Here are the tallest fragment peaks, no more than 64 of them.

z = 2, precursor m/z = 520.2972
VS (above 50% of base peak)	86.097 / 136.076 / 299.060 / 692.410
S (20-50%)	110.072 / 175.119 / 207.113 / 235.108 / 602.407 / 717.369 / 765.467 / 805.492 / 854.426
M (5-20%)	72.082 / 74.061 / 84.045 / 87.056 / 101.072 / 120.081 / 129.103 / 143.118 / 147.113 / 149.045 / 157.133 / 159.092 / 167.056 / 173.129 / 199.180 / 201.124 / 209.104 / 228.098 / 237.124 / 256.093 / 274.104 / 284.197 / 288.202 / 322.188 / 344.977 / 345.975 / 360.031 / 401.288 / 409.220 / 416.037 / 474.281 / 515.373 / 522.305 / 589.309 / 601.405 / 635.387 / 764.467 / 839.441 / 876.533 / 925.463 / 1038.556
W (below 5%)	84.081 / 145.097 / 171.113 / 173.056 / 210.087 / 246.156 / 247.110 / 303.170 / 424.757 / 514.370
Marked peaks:
m/z 86.097: Imm-L/I
m/z 136.076: Imm-Y
m/z 143.118: int(IG-CO)
m/z 171.113: int(IG)
m/z 175.119: y1
m/z 207.113: a2
m/z 235.108: b2
m/z 246.156: y2
m/z 284.197: int(IGL)
m/z 409.220: y3
m/z 522.305: y4
m/z 635.387: y5
m/z 692.410: y6
m/z 805.492: y7
m/z 876.533: y8
Likeliest peptide: YAIGLLYAR (90%)
Calculated mass: 1038.5862 Da | Error: -6.1 ppm | Cleavages seen: 8 of 8 | Protein: DUF676 domain-containing protein (SMACR_06554, A0A8S8ZSE8) | Location: 103-111 | Protein's organism: Sordaria macrospora

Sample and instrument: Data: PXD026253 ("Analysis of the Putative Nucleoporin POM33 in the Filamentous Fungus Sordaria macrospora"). This sample is of Sordaria macrospora origin. Sample details: material: mycelium; medium: biomalt maize medium (BMM), liquid; time: 3 days growth; extract: anti-TagRFP-T pulldown, in-gel tryptic digest. Proteolytic enzyme: trypsin. The data come from Q Exactive HF. Note that fragments of known charge are reported as if singly charged.